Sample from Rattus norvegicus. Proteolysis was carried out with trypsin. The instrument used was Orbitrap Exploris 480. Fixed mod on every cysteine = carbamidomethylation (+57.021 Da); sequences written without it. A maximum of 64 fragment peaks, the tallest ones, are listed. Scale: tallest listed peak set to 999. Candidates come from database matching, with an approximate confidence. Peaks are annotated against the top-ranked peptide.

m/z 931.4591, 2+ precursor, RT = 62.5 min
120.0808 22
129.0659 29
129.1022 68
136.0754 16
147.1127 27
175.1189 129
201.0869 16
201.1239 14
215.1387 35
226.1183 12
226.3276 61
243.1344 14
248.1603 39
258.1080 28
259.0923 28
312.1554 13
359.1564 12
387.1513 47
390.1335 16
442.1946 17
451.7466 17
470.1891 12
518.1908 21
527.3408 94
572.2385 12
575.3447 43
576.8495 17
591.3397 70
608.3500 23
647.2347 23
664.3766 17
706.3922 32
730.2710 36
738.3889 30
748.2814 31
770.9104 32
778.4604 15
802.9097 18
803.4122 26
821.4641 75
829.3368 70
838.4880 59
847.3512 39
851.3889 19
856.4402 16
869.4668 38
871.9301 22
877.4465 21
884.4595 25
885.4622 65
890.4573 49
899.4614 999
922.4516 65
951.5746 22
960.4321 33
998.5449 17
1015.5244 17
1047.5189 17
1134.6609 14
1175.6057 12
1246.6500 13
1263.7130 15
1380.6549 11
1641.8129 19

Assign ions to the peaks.
129.07 is b2+, 175.12 is y1+, 258.11 is b3+, 312.16 is internal-PVD, 359.16 is a4+, 387.15 is b4+, 390.13 is internal-EEM, 518.19 is b5+, 527.34 is y4-CH4SO+, 591.34 is y4+, 608.35 is y10++, 647.23 is b6+, 706.39 is y12-CH4SO++, 730.27 is b7-H2O+, 738.39 is y12++, 748.28 is b7+, 770.91 is y13-CH4SO++, 802.91 is y13++, 803.41 is y13++ isotope, 829.34 is b8-H2O+, 838.49 is y7-CH4SO+, 847.35 is b8+, 885.46 is y7-NH3+, 899.46 is parent-CH4SO++, 922.45 is parent-H2O++, 951.57 is y8-CH4SO+, 960.43 is b9+, 998.54 is y8-NH3+

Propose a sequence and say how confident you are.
{"GAEEMETVIPVDIM(ox)RR": "confident, 99%"}

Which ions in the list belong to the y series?
y1, y4, y10, y12 and y13.

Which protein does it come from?
Parkinson disease protein 7 homolog (Park7, O88767), residues 13 to 28.

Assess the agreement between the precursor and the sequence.
The theoretical m/z is 931.4610, which gives an error of -2.0 ppm.